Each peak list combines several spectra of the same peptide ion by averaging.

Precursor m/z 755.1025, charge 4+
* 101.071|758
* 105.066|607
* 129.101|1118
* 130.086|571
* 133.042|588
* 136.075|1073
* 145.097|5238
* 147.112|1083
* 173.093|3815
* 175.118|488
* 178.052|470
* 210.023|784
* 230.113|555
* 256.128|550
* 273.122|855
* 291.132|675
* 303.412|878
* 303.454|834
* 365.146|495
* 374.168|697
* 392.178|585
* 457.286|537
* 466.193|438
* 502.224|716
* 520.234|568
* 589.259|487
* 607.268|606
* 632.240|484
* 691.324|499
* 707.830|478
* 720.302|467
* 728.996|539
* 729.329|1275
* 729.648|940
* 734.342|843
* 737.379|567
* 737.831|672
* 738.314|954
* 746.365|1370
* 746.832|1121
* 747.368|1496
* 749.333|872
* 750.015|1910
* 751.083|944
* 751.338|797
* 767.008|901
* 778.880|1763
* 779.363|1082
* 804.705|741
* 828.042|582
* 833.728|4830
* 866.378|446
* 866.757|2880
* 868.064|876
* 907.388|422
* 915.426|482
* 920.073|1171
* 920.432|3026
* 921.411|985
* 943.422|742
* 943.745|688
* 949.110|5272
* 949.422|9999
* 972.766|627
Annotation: 147.11 -> y1 +K; 779.36 -> y7; 729.33 -> y18(3+); 767.01 -> y19(3+) +L; 804.71 -> y20(3+) +L; 833.73 -> y21(3+) +S; 866.76 -> y22(3+) +V; 920.07 -> y23(3+) +C(cam); 949.11 -> y24(3+) +S; 972.77 -> y25(3+) +A; 173.09 -> b2 +TA; 129.10 -> y1-H2O; 130.09 -> y1-NH3; 949.42 -> b17-H2O(2+); 145.10 -> a2; 273.12 -> SGQ internal; 101.07 -> imm. Q; 133.04 -> imm. C(cam); 136.08 -> imm. Y
Candidate: TASC(cam)VSLLC(cam)RPVC(cam)SRPAC(cam)YSLC(cam)SGQK (probable, 90%)
Molecular formula: C122H205N39O40S5
Bonds covered: 10 of 25

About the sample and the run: Taxon: Escherichia coli. The peptide ions were fragmented by HCD.